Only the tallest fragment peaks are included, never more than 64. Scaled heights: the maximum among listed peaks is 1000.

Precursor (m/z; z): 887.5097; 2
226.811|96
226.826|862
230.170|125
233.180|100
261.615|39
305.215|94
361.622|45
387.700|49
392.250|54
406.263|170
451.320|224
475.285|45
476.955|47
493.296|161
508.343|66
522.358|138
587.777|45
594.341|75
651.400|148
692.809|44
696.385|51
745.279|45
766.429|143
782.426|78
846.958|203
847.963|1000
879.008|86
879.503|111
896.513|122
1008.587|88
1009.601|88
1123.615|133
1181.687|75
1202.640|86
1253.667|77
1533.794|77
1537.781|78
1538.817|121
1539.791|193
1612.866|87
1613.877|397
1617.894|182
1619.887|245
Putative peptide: [TMTpro]-TSTTSLIDEAK[TMTpro] - 99%
Modifications: a TMTpro tag on the N-terminus and a TMTpro tag on K11 | Molecular formula: C64[13C]14H134N14[15N]4O27 | Theoretical neutral mass: 1773.0017 Da | Error: +1.8 ppm | Explained intensity: 27% | Bonds covered: 9 of 10 | Source protein: diguanylate cyclase (Bd3766, Q6MGZ9) | Residues: 29-39 | Termini: one end was not made by the enzyme | Residues the ladder does not order: T4-S5
Fragment ions:
m/z 305.215: cleaved tag
m/z 406.263: b1
m/z 451.320: y1
m/z 475.285: b2-H2O
m/z 493.296: b2
m/z 522.358: y2
m/z 594.341: b3
m/z 651.400: y3
m/z 766.429: y4
m/z 782.426: b5
m/z 879.008: precursor-NH3^2
m/z 879.503: y5
m/z 1008.587: b7
m/z 1123.615: b8

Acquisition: Digestion enzyme: trypsin. Data were collected on Orbitrap Fusion Lumos.